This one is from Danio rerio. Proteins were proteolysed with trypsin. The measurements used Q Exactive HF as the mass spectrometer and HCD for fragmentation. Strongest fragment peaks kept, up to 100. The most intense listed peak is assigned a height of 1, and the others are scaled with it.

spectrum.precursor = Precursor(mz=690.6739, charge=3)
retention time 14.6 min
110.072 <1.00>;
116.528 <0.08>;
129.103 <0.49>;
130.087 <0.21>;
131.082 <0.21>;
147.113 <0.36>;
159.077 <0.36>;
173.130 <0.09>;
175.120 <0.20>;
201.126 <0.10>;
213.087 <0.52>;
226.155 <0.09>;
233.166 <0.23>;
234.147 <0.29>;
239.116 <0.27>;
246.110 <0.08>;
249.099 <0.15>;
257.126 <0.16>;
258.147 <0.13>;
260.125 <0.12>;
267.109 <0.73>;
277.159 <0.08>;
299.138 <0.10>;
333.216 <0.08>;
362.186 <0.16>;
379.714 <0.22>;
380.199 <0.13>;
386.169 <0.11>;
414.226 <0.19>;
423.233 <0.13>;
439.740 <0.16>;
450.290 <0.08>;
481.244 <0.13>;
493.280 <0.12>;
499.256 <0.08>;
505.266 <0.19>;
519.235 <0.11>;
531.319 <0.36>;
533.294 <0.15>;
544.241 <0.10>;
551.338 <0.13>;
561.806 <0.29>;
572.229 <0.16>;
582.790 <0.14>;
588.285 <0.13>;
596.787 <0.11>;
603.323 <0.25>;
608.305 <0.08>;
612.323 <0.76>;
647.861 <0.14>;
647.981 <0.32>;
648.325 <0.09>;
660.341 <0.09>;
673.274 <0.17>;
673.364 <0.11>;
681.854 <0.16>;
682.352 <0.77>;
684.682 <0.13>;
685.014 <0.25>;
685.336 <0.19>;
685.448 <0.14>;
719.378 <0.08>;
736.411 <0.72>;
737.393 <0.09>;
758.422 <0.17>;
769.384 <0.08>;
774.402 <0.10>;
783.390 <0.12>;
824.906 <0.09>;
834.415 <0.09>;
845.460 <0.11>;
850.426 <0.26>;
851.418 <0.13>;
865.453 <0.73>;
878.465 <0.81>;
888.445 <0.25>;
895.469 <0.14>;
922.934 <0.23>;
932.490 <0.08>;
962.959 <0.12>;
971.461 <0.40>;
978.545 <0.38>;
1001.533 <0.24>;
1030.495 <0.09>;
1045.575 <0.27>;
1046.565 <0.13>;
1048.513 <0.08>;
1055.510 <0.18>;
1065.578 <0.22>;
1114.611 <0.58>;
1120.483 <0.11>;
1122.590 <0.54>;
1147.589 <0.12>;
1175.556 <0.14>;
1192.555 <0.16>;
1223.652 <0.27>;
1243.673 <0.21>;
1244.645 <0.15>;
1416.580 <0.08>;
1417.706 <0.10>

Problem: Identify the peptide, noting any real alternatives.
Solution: KPANNQIEC(cam)HPYLTQEK, 0.99

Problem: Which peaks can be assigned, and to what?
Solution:
  147.113 y1
  505.266 y4
  878.465 y7
  439.740 y7^2+
  1175.556 y9
  588.285 y9^2+
  1417.706 y11
  922.934 y15^2+
  971.461 y16^2+
  647.981 y16^3+
  226.155 b2
  895.469 b8
  1055.510 b9
  1192.555 b10
  596.787 b10^2+
  783.390 b13^2+
  129.103 y1-H2O
  130.087 y1-NH3
  258.147 y2-H2O
  499.256 y8-H2O^2+
  962.959 y16-NH3^2+
  519.235 b9-H2O^2+
  824.906 b14-H2O^2+
  684.682 precursor-H2O^3+
  685.014 precursor-NH3^3+
  110.072 imm H